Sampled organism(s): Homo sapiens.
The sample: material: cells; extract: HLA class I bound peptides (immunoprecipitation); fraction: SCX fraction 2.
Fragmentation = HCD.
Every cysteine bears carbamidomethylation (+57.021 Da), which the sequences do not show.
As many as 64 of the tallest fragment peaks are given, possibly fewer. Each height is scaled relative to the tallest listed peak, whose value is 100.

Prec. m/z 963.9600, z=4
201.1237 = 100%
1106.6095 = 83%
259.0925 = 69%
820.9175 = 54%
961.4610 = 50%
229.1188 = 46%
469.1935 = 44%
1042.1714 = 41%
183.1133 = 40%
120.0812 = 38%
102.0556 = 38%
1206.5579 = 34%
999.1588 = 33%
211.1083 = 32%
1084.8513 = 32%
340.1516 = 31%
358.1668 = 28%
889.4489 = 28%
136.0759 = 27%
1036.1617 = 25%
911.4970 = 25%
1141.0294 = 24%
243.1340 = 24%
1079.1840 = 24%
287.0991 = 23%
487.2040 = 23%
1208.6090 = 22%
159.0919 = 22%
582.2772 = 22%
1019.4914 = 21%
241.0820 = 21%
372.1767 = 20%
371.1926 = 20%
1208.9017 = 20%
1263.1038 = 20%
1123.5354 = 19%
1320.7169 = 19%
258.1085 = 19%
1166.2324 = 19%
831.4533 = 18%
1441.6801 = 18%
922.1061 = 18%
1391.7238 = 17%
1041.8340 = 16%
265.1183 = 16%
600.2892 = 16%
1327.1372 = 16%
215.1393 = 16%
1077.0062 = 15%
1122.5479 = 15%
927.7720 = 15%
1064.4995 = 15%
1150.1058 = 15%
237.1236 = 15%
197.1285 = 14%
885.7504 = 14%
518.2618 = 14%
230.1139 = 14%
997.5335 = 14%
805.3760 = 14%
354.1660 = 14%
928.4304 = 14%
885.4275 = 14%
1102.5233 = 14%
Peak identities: 820.92 y14(2+), 889.45 y15(2+), 1019.49 y17(2+), 1077.01 y18(2+), 1141.03 y19(2+), 1206.56 y20(2+), 1263.10 y21(2+), 1327.14 y22(2+), 927.77 y23(3+), 1441.68 y24(2+), 961.46 y24(3+), 999.16 y25(3+), 1041.83 y26(3+), 1084.85 y27(3+), 1122.55 y28(3+), 229.12 b2, 487.20 b4, 600.29 b5, 211.11 b2-H2O, 340.15 b3-H2O, 469.19 b4-H2O, 582.28 b5-H2O, 102.06 a1, 201.12 a2, 197.13 internal-LT-H2O, 215.14 internal-LT, 230.11 internal-TQ, 241.08 internal-EE-H2O, 243.13 internal-EL, 258.11 internal-EQ, 259.09 internal-EE, 354.17 internal-EEL-H2O, 371.19 internal-LEQ, 372.18 internal-EEL, 1042.17 y26(3+) iso1
Ranked matches:
1) EVEELEQLTQQLMQDMEHPQRQNVAVNELCGR with an M+1 precursor, 0.90
Monoisotopic mass: 3850.8037 Da; Bond coverage: 15 of 31; Source protein: Zyxin (ZYX, Q15942); Protein positions: 355-386; Precursor neutral mass: 3851.811 Da (M+1 peak)